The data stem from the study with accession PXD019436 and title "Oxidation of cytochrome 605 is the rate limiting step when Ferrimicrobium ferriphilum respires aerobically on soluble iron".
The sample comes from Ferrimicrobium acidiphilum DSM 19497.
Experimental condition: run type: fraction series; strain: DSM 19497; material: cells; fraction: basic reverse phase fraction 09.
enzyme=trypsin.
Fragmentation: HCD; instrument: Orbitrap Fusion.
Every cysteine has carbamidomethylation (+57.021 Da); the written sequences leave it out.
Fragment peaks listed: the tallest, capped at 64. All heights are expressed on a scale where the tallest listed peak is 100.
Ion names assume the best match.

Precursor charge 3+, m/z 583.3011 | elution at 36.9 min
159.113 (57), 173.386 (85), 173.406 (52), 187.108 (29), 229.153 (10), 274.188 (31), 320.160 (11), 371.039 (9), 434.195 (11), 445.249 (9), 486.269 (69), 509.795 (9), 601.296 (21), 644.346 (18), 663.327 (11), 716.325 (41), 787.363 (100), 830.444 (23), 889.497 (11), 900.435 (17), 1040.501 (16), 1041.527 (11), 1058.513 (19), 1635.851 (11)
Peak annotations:
| m/z | ion |
|---|---|
| 274.188 | y(2) +VR |
| 486.269 | y(4) +PD |
| 601.296 | y(5) +D |
| 716.325 | y(6) +D |
| 787.363 | y(7) +A |
| 900.435 | y(8) +I |
| 1058.513 | y(10) +GT |
| 187.108 | b(2) +SV |
| 1040.501 | y(10)-H2O |
| 830.444 | b(9)-H2O |
| 159.113 | a(2) |
| 320.160 | internal-AFT |
Top candidate: SVAFTALGTIADDPDVR
P(correct): 0.99
Not ruled out: nothing close
Modifications: none; Theoretical neutral mass: 1746.8788 Da; Mass error: +1.5 ppm; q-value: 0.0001; Source protein: Aminopeptidase (pepN, A0A0D8FXE1); Location: 644-660; Measured neutral mass: 1746.881 Da; Stretches of unproven order: S1-V2, A3-L7, G8-T9, P14-D15, V16-R17